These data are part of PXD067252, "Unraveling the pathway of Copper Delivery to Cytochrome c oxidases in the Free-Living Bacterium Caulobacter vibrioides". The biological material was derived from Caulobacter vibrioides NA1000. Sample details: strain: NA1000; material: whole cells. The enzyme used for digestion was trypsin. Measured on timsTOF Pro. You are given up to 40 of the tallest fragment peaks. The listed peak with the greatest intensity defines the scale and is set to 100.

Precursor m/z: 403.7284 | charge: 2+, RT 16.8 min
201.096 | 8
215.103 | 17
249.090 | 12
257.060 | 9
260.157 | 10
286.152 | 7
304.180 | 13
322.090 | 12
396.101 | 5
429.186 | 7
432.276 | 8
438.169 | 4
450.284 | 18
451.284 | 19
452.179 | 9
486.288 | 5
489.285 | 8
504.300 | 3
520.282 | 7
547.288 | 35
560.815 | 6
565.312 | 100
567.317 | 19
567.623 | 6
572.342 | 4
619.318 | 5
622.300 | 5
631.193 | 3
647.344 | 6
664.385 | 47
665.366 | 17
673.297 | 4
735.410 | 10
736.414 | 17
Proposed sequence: AAVDFKR (confidence 98%)
Elemental formula: C36H59N11O10
Calculated mass: 805.4446 Da
Error: -3.0 ppm
Matched intensity: 50%
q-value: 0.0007
Source protein: O-antigen polymerase (CCNA_00164, A0A0H3C5B6)
Location: 541-547
Organism: Caulobacter vibrioides
Stretches of unproven order: F5-R7
Assigned peaks: {"internal VD": 215.103, "y3": 450.284, "y4-H2O": 547.288, "y4": 565.312, "y5-NH3": 647.344, "y5": 664.385, "y6": 735.410}